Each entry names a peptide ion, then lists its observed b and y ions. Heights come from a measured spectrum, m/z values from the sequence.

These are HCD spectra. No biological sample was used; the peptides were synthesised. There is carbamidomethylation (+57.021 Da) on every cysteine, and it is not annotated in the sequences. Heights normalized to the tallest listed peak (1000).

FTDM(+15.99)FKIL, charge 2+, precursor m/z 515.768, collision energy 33
132.102|760 [y1+] 249.123|680 [b2+] 373.281|470 [y3+] 511.186|340 [b4+] 520.349|260 [y4+] 658.254|380 [b5+] 667.385|320 [y5+] 782.412|1000 [y6+] 786.349|590 [b6+] 883.459|800 [y7+]
899.433|290 [b7+]

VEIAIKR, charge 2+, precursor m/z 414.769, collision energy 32
175.119|200 [y1+] 229.118|530 [b2+] 244.171|50 [y4++] 300.713|150 [y5++] 303.214|70 [y2+] 342.202|40 [b3+] 365.235|50 [y6++] 413.239|20 [b4+] 416.298|210 [y3+] 487.335|710 [y4+]
600.419|1000 [y5+] 729.462|510 [y6+]

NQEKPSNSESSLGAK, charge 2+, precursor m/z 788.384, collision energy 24
147.113|30 [y1+] 243.109|260 [b2+] 275.171|70 [y3+] 372.151|330 [b3+] 475.287|40 [y5+] 500.246|90 [b4+] 562.320|30 [y6+] 602.812|100 [y12++] 667.333|110 [y13++] 731.363|60 [y14++]
778.394|40 [y8+] 1014.449|40 [b9+] 1076.522|1000 [y11+] 1204.617|110 [y12+] 1301.597|30 [b12+] 1333.659|70 [y13+] 1358.618|20 [b13+]

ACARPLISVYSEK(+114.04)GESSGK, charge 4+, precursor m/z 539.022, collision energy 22
147.113|30 [y1+] 204.134|30 [y2+] 230.110|20 [b4++] 232.075|180 [b2+] 278.637|20 [b5++] 291.166|20 [y3+] 335.179|100 [b6++] 378.198|50 [y4+] 391.721|190 [b7++] 395.851|20 [y10+++]
403.704|130 [y7++] 428.874|30 [y11+++] 435.237|120 [b8++] 457.884|40 [y12+++] 459.213|60 [b4+] 468.225|50 [y8++] 484.771|40 [b9++] 495.579|30 [y13+++] 507.241|50 [y5+] 511.741|160 [y9++]
530.608|50 [b13+++] 533.274|70 [y14+++] 564.262|290 [y6+] 566.303|60 [b10++] 593.273|500 [y10++] 609.819|30 [b11++] 617.658|60 [y16+++] 641.337|1000 [y17+++] 642.807|120 [y11++] 669.350|270 [b6+]
686.323|570 [y12++] 694.681|330 [y18+++] 742.865|100 [y13++] 782.434|130 [b7+] 806.400|50 [y7+] 847.933|30 [y15++] 869.466|60 [b8+] 935.443|30 [y8+] 968.535|60 [b9+] 1022.475|60 [y9+]
1185.538|30 [y10+]

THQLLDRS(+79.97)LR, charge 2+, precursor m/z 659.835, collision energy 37
175.119|410 [y1+] 239.114|1000 [b2+] 288.203|240 [y2+] 367.172|420 [b3+] 480.257|80 [b4+] 593.341|80 [b5+] 708.367|160 [b6+] 864.469|60 [b7+]

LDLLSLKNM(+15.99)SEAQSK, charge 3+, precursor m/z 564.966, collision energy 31
147.113|70 [y1+] 229.118|500 [b2+] 234.145|190 [y2+] 342.202|350 [b3+] 362.203|50 [y3+] 433.241|120 [y4+] 455.286|10 [b4+] 519.748|300 [y9++] 562.283|50 [y5+] 576.290|220 [y10++]
619.806|1000 [y11++] 649.315|120 [y6+] 676.348|550 [y12++] 732.890|380 [y13++] 790.403|360 [y14++] 796.351|70 [y7+] 910.393|300 [y8+] 1038.488|100 [y9+] 1151.573|20 [y10+] 1238.604|40 [y11+]

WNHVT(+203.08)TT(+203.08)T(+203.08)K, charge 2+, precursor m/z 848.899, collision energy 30
147.113|50 [y1+] 301.130|220 [b2+] 438.188|1000 [b3+] 451.240|80 [y2+] 537.257|500 [b4+] 841.384|120 [b5+]

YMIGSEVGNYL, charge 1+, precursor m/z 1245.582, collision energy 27
295.111|580 [b2+] 295.165|110 [y2+] 408.195|190 [b3+] 465.217|160 [b4+] 466.230|90 [y4+] 552.249|240 [b5+] 565.298|420 [y5+] 681.291|710 [b6+] 694.341|160 [y6+] 780.360|710 [b7+]
837.381|290 [b8+] 838.394|140 [y8+] 1114.487|1000 [b10+]